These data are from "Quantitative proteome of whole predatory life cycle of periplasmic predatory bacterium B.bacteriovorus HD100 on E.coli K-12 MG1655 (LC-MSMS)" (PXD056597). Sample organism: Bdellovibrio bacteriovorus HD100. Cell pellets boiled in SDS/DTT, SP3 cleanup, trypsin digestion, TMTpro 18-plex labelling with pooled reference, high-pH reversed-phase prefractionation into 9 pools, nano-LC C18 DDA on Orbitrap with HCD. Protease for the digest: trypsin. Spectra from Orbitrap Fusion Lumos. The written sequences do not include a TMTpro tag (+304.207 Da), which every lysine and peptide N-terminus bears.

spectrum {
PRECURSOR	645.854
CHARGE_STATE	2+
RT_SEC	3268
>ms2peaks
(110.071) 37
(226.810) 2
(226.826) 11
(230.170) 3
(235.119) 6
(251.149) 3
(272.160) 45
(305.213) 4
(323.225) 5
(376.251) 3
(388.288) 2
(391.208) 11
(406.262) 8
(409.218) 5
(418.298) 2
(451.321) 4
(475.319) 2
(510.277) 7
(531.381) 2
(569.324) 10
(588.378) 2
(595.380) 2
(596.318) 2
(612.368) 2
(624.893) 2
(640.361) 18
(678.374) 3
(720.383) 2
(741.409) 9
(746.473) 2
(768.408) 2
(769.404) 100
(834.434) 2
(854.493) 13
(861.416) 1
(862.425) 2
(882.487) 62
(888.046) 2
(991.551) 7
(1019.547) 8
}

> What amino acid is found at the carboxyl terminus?
That is valine (V).

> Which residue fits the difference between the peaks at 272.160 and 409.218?
The separation is 137.058, consistent with histidine (H) at residue mass 137.059.

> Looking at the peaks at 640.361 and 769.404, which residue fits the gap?
Measured gap 129.043 versus residue mass 129.043: a match to glutamate (E).

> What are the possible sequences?
TYAEIHPGV (prob. 99%)

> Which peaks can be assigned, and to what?
769.404 b4; 882.487 b5; 272.160 y3; 110.071 immonium H; 640.361 b3; 854.493 a5; 391.208 y4-H2O; 569.324 b2; 741.409 a4; 406.262 b1; 1019.547 b6; 510.277 b6^2+; 991.551 a6; 235.119 internal HP; 409.218 y4; 305.213 cleaved tag; 251.149 internal IH; 612.368 a3

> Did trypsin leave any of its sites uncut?
Missed sites: 0.

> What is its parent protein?
Glutamate synthase (glt, Q6MKY5), residues 506 to 514.

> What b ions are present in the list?
b1, b2, b3, b4, b5 and b6.